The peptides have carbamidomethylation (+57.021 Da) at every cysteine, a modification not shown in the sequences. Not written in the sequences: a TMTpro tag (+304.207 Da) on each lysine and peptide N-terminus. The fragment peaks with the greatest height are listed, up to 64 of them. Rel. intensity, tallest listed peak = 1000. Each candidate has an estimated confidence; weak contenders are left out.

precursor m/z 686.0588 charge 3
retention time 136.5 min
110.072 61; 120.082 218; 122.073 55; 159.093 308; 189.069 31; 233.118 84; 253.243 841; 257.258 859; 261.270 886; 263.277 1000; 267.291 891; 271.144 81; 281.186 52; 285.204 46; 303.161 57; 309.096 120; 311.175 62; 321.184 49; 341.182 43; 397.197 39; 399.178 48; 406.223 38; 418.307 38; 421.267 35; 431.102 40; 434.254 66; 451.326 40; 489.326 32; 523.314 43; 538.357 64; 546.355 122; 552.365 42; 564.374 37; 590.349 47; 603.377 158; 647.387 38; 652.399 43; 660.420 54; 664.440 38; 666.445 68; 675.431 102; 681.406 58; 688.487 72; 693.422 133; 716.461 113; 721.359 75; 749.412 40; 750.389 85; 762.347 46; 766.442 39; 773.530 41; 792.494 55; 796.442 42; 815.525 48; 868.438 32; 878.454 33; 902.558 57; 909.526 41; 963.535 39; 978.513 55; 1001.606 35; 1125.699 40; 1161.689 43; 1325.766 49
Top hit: GISLCQAILDETK - 0.65
Precursor neutral mass: 2055.155 Da
Peak assignments: b4 675.431; y3 681.406; y4 796.442; y2 552.365; y5 909.526; y1 451.326; b6 963.535

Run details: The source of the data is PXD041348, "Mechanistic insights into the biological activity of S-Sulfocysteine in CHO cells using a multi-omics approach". The material is from Cricetulus griseus. Recorded for this sample: run type: fraction series; strain: CHO-K1 GS; material: cells; extract: tryptic peptides, high pH reversed-phase fraction; fraction: fraction 3. Proteolysis: trypsin. Instrument for these spectra: timsTOF Pro.